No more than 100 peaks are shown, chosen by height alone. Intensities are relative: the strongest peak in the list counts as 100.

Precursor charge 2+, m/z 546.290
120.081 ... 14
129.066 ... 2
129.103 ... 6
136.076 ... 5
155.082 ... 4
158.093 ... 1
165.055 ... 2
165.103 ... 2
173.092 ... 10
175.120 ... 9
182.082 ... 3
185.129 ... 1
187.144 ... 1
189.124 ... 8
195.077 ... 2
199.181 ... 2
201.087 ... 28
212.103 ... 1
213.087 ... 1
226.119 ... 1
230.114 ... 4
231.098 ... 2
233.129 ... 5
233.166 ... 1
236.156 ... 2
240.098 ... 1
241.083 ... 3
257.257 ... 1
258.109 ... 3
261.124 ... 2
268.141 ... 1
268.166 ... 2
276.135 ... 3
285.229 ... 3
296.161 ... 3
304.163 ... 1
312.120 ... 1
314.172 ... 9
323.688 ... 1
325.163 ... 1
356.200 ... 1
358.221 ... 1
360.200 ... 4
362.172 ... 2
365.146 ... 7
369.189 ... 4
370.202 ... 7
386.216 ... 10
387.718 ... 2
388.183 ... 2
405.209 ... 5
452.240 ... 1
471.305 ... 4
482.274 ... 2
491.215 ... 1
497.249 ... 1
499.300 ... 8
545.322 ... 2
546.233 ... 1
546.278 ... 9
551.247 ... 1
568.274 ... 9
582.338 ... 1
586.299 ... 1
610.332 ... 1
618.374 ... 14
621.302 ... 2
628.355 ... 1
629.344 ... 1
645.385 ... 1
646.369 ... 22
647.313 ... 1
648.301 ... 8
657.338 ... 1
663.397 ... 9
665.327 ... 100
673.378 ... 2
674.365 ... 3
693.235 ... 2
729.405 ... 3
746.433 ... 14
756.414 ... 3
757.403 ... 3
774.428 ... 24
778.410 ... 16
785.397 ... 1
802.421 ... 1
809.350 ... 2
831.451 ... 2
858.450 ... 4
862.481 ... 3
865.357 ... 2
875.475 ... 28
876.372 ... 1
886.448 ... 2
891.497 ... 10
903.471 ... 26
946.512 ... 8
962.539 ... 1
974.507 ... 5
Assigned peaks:
175.120: y1 +R
304.163: y2 +E
405.209: y3 +T
568.274: y4 +Y
665.327: y5 +P
778.410: y6 +L
891.497: y7 +L
962.539: y8 +A
201.087: b2 +EA
314.172: b3 +L
158.093: y1-NH3
388.183: y3-NH3
551.247: y4-NH3
647.313: y5-H2O
648.301: y5-NH3
296.161: b3-H2O
173.092: a2
185.129: int(AL)
213.087: int(TE-H2O)
231.098: int(TE)
233.129: int(PY-CO)
261.124: int(PY)
362.172: int(PYT)
491.215: int(PYTE)
136.076: imm(Y)
Leading candidate: EALLPYTER - 99%
Modifications: none
Molecular formula: C49H78N12O16
Monoisotopic mass: 1090.5659 Da
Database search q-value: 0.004
Protein match: Transducin beta-like protein 3 (TBL3, Q12788)
Location: 758-766
Taxon: Homo sapiens
Neutral mass: 1090.565 Da
Order not fixed by the main ion series: none

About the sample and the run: Source species: Homo sapiens. Conditions of this sample: material: lung tumor tissue; clinical group: non-small cell lung carcinoma; extract: MHC class I immunoprecipitation (W6/32), eluted peptides. Note that the peptides were measured with no protease digestion. Run on orbitrap.